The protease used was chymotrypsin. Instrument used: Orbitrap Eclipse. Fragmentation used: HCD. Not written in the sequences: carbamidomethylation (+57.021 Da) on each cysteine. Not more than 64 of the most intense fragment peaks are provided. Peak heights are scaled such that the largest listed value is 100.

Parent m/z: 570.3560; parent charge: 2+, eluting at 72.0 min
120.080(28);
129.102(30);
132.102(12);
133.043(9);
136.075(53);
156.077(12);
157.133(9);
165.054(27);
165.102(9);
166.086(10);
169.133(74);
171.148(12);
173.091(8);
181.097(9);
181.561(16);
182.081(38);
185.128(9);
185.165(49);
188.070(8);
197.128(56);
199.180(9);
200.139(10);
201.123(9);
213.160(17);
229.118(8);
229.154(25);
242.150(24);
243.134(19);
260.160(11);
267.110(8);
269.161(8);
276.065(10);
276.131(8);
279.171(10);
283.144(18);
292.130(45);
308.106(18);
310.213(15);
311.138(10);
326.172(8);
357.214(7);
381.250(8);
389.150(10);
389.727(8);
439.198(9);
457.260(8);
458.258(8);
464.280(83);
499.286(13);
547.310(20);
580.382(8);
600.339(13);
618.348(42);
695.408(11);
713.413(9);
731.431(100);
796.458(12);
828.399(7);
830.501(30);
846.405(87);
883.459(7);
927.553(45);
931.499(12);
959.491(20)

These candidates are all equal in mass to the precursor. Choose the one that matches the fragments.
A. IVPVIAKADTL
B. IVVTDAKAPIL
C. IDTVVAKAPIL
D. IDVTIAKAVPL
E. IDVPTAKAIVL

Choice A (IVPVIAKADTL). The b and y ions that match come to 9 for A, 4 for B, 2 for C, 3 for D and 3 for E.

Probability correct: 98%
Ions assigned:
132.10	y1 +L
547.31	y5
618.35	y6 +A
731.43	y7 +I
830.50	y8 +V
927.55	y9 +P
464.28	y9++
213.16	b2 +IV
310.21	b3 +P
600.34	y6-H2O
357.21	y7-H2O++
185.17	a2
381.25	internal PVIA
580.38	internal PVIAKA